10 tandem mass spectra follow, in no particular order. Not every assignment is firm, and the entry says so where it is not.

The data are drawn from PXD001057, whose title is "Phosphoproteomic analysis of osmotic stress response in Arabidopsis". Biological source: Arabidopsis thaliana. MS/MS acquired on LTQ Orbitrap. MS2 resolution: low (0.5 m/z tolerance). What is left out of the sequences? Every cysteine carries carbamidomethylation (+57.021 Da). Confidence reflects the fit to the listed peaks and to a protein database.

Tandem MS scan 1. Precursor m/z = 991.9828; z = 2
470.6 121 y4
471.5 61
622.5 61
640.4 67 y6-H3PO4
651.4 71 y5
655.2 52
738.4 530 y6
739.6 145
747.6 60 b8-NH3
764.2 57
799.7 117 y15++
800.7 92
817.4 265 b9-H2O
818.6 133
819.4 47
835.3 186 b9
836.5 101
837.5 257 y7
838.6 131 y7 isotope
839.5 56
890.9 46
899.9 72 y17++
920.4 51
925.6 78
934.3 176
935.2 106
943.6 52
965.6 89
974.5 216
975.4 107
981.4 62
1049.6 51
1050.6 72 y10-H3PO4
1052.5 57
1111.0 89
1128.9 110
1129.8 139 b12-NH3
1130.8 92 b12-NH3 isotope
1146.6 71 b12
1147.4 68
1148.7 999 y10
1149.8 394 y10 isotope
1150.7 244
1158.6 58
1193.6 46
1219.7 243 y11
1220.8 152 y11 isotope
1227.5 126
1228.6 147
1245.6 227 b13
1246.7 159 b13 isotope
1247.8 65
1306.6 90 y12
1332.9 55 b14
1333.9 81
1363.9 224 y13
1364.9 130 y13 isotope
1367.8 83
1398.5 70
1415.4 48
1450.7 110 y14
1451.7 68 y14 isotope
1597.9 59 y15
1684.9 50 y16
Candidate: NALSFSGSAPTLVST[+79.9663]PTPR, 0.60; alternatively NALSFSGSAPTLVSTPT[+79.9663]PR, 0.35
The peaks do not settle the modification site.
Protein's organism: Arabidopsis thaliana

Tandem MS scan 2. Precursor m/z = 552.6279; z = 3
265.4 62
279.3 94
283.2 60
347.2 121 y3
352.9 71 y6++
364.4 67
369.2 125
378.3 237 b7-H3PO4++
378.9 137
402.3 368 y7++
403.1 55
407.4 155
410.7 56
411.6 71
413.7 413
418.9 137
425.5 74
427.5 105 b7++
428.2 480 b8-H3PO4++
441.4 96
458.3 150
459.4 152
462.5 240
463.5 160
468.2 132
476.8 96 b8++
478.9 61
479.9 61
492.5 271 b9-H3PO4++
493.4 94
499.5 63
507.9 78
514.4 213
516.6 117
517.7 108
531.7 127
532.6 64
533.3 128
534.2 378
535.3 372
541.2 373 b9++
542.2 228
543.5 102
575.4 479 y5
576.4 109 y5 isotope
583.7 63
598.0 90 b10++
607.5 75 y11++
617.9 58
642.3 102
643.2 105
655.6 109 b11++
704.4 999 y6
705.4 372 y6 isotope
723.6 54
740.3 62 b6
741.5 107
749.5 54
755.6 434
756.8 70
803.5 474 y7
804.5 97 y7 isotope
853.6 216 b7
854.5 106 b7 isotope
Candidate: FKS[+79.9663]IPSIVELDSLK, 0.65; alternatively FKSIPS[+79.9663]IVELDSLK, 0.30
The peaks do not settle the modification site.

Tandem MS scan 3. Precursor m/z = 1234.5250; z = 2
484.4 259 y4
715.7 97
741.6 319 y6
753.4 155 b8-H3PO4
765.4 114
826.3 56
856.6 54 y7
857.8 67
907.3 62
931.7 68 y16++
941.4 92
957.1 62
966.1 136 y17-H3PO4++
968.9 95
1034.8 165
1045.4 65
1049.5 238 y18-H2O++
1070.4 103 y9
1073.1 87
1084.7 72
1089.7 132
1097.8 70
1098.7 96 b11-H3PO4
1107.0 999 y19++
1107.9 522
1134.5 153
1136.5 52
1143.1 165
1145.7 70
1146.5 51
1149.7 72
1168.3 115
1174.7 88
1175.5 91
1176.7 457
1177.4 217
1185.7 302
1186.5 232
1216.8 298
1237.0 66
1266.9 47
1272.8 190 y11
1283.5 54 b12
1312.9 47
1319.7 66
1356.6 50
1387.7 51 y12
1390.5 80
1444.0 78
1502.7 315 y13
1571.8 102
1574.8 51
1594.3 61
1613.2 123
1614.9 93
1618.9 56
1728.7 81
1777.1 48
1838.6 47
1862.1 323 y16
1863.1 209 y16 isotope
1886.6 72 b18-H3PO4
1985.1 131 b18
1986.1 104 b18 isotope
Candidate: LAAPSS[+79.9663]PFDDDSDDVDEQPLVR, 0.80; alternatively LAAPS[+79.9663]SPFDDDSDDVDEQPLVR, 0.20
The peaks do not settle the modification site.
Protein's organism: Arabidopsis thaliana

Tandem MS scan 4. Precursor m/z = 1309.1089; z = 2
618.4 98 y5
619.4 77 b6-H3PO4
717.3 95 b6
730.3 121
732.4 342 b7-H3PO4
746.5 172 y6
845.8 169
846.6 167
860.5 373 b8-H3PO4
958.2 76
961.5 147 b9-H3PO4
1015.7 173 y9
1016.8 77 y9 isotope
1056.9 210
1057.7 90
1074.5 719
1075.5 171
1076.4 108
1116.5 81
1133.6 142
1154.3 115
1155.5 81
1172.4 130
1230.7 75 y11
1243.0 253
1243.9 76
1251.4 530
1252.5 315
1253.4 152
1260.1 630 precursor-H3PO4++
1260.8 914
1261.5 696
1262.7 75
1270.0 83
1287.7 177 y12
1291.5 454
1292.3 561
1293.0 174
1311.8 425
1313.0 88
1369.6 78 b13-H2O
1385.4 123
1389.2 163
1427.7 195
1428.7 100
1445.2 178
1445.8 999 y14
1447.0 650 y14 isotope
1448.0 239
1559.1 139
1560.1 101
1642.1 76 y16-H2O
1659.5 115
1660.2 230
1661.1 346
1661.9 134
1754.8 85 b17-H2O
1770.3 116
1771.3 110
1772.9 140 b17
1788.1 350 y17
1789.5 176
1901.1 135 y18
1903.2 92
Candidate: AFS[+79.9663]ESDIQTLGTGNTGLVQSQLDR, 0.70; alternatively AFSES[+79.9663]DIQTLGTGNTGLVQSQLDR, 0.25
The peaks do not settle the modification site.

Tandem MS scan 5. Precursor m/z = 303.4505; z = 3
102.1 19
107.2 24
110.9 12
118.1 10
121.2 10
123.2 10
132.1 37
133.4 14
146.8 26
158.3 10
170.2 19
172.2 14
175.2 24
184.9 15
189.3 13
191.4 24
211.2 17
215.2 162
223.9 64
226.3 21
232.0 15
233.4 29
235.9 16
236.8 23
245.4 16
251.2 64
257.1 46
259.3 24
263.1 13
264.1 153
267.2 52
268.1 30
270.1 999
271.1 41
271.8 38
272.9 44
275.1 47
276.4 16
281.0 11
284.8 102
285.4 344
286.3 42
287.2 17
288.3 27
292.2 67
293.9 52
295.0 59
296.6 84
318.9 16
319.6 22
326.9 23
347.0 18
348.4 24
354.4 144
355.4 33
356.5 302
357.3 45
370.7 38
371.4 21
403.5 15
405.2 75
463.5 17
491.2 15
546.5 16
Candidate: unidentified

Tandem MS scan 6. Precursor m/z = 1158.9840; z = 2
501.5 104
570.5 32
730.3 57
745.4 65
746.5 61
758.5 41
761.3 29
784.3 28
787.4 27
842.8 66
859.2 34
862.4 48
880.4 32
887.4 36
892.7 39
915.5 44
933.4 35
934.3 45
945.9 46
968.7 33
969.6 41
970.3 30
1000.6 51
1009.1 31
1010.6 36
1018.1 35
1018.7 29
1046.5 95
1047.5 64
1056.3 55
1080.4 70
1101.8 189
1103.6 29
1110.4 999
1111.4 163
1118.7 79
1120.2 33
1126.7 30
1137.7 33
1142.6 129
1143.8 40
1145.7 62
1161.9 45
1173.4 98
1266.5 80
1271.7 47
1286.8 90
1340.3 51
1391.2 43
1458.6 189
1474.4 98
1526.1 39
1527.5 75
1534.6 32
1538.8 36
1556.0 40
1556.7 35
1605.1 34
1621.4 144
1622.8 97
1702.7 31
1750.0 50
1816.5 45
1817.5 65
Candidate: not identified

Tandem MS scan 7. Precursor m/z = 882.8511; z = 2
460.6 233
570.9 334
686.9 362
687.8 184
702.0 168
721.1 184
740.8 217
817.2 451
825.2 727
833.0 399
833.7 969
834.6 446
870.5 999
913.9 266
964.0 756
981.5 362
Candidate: unidentified

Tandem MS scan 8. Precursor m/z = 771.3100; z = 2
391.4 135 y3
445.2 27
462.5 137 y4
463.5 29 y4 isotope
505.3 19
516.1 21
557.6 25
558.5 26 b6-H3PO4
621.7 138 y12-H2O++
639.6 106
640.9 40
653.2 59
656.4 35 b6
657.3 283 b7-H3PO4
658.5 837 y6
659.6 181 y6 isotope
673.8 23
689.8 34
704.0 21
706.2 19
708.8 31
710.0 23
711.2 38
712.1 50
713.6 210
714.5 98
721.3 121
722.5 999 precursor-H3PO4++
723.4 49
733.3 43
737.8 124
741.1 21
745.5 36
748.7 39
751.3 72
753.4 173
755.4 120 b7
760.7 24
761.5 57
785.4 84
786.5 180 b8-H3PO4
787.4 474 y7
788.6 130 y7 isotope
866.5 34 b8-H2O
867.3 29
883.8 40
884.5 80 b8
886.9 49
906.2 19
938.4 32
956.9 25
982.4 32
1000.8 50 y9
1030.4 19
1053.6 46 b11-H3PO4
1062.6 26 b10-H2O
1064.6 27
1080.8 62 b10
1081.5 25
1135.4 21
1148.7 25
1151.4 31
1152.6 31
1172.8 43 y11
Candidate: S[+79.9663]DSN[+0.9840]GNVEPVASER, 0.55; alternatively SDS[+79.9663]N[+0.9840]GNVEPVASER, 0.40
The peaks do not settle the modification site.

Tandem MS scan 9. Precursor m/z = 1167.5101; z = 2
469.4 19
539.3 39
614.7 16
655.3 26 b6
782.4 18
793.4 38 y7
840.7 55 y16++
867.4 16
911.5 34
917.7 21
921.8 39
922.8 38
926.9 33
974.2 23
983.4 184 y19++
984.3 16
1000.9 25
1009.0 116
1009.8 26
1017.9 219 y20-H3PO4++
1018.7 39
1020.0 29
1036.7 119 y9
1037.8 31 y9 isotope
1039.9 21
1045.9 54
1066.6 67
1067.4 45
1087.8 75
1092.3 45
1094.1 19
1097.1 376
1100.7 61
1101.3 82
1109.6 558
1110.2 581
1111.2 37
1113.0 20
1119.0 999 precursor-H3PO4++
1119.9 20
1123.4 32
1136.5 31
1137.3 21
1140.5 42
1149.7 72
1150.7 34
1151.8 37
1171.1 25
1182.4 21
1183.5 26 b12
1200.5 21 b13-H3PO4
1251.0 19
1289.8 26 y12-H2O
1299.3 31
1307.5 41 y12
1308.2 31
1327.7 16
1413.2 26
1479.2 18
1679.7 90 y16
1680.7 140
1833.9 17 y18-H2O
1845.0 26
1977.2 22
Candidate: TTS[+79.9663]IGDGGEEGVDDKASNFINK, 0.90; alternatively T[+79.9663]TSIGDGGEEGVDDKASNFINK, 0.05
The peaks do not settle the modification site.
Chemical formula: C93H149N26O42P
Monoisotopic mass: 2333.0060 Da
Matched intensity: 37%
Stretches of unproven order: T1-S3, I4-D6, G7-E10, G11-V12, D14-K15, A16-K22

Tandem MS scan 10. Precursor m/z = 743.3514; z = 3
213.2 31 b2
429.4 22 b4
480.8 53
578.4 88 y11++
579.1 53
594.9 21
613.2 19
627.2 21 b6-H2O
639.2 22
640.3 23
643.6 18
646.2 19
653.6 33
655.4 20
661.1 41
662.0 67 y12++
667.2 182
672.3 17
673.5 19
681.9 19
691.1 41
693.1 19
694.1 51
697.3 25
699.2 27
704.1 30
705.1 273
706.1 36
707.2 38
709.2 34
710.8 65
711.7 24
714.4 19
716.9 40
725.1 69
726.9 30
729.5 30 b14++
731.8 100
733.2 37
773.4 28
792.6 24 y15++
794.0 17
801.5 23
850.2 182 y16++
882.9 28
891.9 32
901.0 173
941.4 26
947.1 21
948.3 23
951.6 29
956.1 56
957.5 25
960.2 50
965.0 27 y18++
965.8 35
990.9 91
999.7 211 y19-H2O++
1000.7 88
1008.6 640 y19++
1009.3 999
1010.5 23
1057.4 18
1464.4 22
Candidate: VISETDSSSS[+79.9663]PVSTKPQAEAK, 0.80